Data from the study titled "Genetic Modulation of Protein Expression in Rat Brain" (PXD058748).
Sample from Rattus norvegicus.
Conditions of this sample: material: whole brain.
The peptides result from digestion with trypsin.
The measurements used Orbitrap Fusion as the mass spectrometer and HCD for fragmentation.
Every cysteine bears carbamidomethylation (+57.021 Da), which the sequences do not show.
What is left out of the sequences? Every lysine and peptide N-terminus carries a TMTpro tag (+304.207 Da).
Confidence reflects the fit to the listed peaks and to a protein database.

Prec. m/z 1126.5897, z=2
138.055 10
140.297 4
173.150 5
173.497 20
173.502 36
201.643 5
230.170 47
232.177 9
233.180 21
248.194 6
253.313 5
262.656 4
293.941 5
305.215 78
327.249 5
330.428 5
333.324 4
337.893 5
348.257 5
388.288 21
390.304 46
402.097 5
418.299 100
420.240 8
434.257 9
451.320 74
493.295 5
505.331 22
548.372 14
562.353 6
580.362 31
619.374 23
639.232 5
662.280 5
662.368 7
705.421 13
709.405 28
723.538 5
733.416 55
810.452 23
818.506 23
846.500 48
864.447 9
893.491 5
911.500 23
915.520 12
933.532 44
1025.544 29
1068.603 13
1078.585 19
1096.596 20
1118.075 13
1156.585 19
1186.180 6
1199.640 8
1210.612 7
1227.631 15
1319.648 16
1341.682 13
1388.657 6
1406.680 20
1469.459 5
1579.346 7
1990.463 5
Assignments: {"y1": 451.320, "y2": 580.362, "y3": 709.405, "y4": 810.452, "y5": 911.500, "y6": 1025.544, "y7": 1156.585, "y8": 1319.648, "y9": 1406.680, "b1": 418.299, "b2": 505.331, "b3": 619.374, "b4": 733.416, "b5": 846.500, "b6": 933.532, "b7": 1096.596, "b8": 1227.631, "b9": 1341.682, "y2-H2O": 562.353, "y5-H2O": 893.491, "y9-H2O": 1388.657, "b6-H2O": 915.520, "b7-H2O": 1078.585, "b8-NH3": 1210.612, "a1": 390.304, "a4": 705.421, "a5": 818.506, "a7": 1068.603, "a8": 1199.640, "parent-NH3 2+": 1118.075, "whole tag": 305.215}
Putative peptide: ISNNLSYMNTTEEK (high)
Intensity explained: 73%; Backbone bonds with an ion: 13 of 13; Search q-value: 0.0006; Measured neutral mass: 2251.165 Da; Residues whose order the peaks leave open: none